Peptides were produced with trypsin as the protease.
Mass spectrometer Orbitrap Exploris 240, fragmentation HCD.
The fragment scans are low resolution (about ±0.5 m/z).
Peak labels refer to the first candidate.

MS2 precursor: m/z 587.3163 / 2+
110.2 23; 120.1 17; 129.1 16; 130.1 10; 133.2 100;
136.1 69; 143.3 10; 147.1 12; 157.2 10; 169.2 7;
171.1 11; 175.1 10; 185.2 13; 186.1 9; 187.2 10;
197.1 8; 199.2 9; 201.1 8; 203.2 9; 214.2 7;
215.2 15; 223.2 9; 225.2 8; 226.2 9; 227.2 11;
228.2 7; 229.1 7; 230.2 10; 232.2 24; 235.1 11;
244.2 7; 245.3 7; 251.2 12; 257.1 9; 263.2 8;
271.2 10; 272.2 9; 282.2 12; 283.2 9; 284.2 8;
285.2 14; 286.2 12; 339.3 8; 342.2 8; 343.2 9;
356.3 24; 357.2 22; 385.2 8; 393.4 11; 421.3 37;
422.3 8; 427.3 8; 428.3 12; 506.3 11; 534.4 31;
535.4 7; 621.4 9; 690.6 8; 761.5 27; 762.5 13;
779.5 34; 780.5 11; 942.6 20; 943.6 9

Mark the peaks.
ion	m/z
y1	133.2
y2	232.2
b2	185.2
b3	284.2
b4	421.3
b5	534.4
b6	621.4
b8	779.5
b9	942.6
y2-H2O	214.2
y2-NH3	215.2
b8-H2O	761.5
a2	157.2
a4	393.4
immonium H	110.2
immonium Y	136.1
b4 isotope	422.3
b8-H2O isotope	762.5
b8 isotope	780.5
b9 isotope	943.6

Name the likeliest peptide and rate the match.
ALVHISSAYVN
How sure: very high, 99%

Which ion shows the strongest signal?
That's y1 at m/z 133.2, in other words the last residue (N), charge 1+.

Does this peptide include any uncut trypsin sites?
There are none.

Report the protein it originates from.
Fatty acyl-CoA reductase (LOC725187, A0A7M6UQ04), residues 149 to 159.

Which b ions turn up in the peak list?
b2, b3, b4, b5, b6, b8 and b9.